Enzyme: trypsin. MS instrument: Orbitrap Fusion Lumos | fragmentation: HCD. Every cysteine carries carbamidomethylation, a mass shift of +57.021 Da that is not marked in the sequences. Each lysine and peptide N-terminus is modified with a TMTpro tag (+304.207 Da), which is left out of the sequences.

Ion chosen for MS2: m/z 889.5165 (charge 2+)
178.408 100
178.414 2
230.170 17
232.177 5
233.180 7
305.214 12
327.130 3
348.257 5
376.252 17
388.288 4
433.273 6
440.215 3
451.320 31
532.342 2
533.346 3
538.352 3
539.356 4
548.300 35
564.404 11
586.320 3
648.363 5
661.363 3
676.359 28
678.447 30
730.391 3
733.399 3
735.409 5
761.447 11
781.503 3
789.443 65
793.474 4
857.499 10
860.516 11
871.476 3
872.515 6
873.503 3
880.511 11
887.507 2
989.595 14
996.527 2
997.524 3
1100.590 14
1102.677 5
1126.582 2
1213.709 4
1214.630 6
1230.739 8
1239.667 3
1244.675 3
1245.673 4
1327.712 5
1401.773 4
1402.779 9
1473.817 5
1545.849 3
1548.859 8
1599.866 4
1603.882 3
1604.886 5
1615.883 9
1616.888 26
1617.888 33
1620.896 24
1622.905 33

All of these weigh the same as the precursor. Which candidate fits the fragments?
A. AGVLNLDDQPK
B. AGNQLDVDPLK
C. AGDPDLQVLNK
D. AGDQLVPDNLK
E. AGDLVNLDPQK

D, sequence AGDQLVPDNLK.

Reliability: 0.99
Ions assigned: whole tag at 305.214 | int(PDN) at 327.130 | a_1 at 348.257 | b_1 at 376.252 | b_2 at 433.273 | int(PDNL) at 440.215 | y_1 at 451.320 | b_3 at 548.300 | y_2 at 564.404 | a_4 at 648.363 | b_4 at 676.359 | y_3 at 678.447 | a_5 at 761.447 | b_5 at 789.443 | y_4 at 793.474 | y_5-H2O at 872.515 | y_5-NH3 at 873.503 | precursor-H2O^2 at 880.511 | y_6 at 989.595 | b_8 at 1100.590 | y_7 at 1102.677 | y_8-NH3 at 1213.709 | b_9 at 1214.630 | y_8 at 1230.739 | b_10 at 1327.712 | y_10 at 1402.779